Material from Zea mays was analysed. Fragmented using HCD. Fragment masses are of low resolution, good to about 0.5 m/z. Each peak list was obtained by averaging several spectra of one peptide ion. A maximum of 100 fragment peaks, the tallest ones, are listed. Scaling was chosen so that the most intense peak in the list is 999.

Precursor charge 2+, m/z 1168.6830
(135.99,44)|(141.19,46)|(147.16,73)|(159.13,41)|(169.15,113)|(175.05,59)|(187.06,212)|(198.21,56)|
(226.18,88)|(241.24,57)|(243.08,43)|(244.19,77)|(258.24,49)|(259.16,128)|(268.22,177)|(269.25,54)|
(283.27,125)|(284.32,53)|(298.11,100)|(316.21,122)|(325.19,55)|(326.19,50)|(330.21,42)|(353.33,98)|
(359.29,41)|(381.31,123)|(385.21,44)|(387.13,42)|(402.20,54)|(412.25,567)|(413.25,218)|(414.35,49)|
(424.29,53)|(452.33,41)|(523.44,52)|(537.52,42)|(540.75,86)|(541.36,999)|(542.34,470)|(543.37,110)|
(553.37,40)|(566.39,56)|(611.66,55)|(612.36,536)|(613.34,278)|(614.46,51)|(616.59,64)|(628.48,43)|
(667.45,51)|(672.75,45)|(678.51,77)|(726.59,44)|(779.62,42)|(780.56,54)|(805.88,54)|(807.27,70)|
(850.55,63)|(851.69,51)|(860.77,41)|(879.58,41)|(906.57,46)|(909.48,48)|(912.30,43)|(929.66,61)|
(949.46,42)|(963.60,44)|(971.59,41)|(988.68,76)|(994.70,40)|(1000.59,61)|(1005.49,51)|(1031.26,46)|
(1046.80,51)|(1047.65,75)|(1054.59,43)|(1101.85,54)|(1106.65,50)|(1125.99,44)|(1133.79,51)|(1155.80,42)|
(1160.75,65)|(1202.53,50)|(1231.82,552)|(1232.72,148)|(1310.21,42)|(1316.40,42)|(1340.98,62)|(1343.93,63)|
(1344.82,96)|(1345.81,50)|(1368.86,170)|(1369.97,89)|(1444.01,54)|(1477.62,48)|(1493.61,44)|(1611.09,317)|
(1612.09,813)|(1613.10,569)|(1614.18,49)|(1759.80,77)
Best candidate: LIGEEAIPAVLPQVVELLAHPK, firm, 99%
Molecular formula: C109H182N26O30
Share of listed intensity explained: 16%
Bond coverage: 12 of 21
Residues the ladder does not order: L1-E4, E5-A6, P8-V10, Q13-V14, V15-E16
Fragment ions:
1611.09: y15+
613.34: b6+
413.25: b4+
381.31: y3+
226.18: y2-H2O+
678.51: y6+
244.19: y2+
988.68: y9-NH3+
147.16: y1+
1343.93: y12+
614.46: b6+ isotope
1133.79: y10+
1106.65: b11+
414.35: b4+ isotope
906.57: y8+
726.59: b7+
385.21: a4+
452.33: y4+